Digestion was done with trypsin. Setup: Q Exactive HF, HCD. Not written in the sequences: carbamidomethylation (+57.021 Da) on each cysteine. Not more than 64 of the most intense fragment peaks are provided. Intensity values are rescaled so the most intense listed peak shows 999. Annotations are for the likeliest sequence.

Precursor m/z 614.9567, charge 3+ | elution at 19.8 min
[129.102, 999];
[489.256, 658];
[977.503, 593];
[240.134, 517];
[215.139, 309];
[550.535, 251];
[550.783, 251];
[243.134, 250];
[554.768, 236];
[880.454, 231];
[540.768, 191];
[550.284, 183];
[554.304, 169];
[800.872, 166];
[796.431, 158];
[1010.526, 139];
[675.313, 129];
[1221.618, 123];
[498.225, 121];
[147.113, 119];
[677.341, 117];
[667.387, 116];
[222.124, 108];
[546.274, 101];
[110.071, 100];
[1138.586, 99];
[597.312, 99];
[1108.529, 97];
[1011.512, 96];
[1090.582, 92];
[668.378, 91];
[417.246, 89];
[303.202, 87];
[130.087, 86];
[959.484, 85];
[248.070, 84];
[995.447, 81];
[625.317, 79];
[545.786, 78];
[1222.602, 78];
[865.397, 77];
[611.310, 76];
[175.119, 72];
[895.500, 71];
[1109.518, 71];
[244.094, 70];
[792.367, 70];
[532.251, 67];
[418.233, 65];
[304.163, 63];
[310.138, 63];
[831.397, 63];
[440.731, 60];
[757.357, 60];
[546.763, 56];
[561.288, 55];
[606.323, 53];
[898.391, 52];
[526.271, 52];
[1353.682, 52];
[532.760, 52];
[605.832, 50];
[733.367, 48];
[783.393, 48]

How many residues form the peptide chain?
A total of 15 residues.

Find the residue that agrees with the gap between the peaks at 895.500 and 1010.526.
The separation is 115.026, consistent with aspartate (D) at residue mass 115.027.

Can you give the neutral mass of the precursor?
It is 1841.848 Da, since (m/z − 1.00728) × 3 gives that value.

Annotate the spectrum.
| m/z | ion |
|---|---|
| 175.119 | y1 |
| 304.163 | y2 |
| 417.246 | y3 |
| 554.304 | y4 |
| 667.387 | y5 |
| 796.431 | y6 |
| 895.500 | y7 |
| 1010.526 | y8 |
| 1138.586 | y9 |
| 1353.682 | y11 |
| 677.341 | y11²⁺ |
| 757.357 | y12²⁺ |
| 800.872 | y13²⁺ |
| 865.397 | y14²⁺ |
| 243.134 | b2 |
| 561.288 | y9-NH3²⁺ |
| 625.317 | y10-NH3²⁺ |
| 215.139 | a2 |
| 110.071 | H immonium |

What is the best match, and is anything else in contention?
IESCSQQDVELHIER
Match probability: 90%
Other candidates: none close

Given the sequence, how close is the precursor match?
From the calculated m/z, 614.9599, an error of -5.2 ppm follows.

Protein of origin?
Aspartate--tRNA ligase, cytoplasmic (DARS1, A0A2U9C8F6), residues 157 to 171; it is shared, with other genes numbering 1.